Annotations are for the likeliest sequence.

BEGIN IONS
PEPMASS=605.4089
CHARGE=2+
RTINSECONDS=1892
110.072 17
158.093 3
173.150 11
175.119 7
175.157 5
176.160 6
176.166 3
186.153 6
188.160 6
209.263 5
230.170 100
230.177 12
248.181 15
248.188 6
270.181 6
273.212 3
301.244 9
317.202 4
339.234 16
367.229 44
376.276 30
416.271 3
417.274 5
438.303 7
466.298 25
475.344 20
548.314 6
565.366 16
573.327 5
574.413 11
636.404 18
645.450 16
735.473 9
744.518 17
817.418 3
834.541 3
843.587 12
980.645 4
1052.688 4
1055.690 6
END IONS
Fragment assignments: y1+ 376.276; y2+ 475.344; y3+ 574.413; y4+ 645.450; y5+ 744.518; y6+ 843.587; b1+ 367.229; b2+ 466.298; b3+ 565.366; b4+ 636.404; b5+ 735.473; b6+ 834.541; a1+ 339.234; a2+ 438.303; internal-VVA 270.181; imm(H) 110.072; tag ion 230.170
Assignment: [TMT6plex]-HVVAVVK[TMT6plex]
Chance of being right: 99%
Chemical formula: C51[13C]8H102N12[15N]2O12 | Calculated mass: 1208.8011 Da | Matched intensity: 73% | Backbone bonds with an ion: 6 of 6 | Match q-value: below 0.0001 | Protein: DDB1- and CUL4-associated factor 13 (DCAF13, Q9NV06) | Position in protein: 439-445 | Organism: Homo sapiens | Neutral mass: 1208.803 Da

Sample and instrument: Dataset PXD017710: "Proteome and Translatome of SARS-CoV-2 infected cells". The origin of the sample is Homo sapiens. The sample: run type: fraction series; material: cells; fraction: 6. The digest was prepared with trypsin. Instrument used: Q Exactive HF. Fragmentation used: HCD.